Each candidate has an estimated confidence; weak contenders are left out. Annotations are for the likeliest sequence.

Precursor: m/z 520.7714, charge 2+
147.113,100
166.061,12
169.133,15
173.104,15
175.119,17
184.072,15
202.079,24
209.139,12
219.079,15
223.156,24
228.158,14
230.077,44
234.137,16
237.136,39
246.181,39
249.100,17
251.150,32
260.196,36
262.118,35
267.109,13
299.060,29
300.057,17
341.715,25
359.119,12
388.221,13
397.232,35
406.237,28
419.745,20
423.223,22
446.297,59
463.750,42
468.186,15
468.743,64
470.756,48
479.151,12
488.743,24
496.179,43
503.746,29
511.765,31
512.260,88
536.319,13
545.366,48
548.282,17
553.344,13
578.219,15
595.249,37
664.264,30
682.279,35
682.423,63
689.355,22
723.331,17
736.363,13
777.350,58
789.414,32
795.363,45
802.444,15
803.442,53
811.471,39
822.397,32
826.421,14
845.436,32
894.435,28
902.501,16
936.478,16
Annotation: 147.11 -> y(1); 246.18 -> y(2); 446.30 -> y(4); 545.37 -> y(5); 682.42 -> y(6); 341.72 -> y(6) 2+; 811.47 -> y(7); 406.24 -> y(7) 2+; 463.75 -> y(8) 2+; 230.08 -> b(2); 359.12 -> b(3); 496.18 -> b(4); 595.25 -> b(5); 682.28 -> b(6); 795.36 -> b(7); 894.44 -> b(8); 397.23 -> y(7)-H2O 2+; 479.15 -> b(4)-NH3; 578.22 -> b(5)-NH3; 664.26 -> b(6)-H2O; 777.35 -> b(7)-H2O; 202.08 -> a(2); 468.19 -> a(4); 511.77 -> precursor-H2O 2+; 512.26 -> precursor-NH3 2+; 209.14 -> int. HV-CO; 237.14 -> int. HV; 249.10 -> int. EH-H2O; 267.11 -> int. EH
Candidate: NDEHVSLVK (99%)
PTMs: none
Formula: C44H73N13O16
Matched intensity: 57%
Bonds covered: 8 of 8
Order not fixed by the main ion series: none

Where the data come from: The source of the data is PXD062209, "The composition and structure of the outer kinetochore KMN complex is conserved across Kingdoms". Derived from Arabidopsis thaliana. Conditions of this sample: material: cell suspension culture; extract: GSrhino affinity purification, on-bead digest. Digest: trypsin. Instrument used: Q Exactive.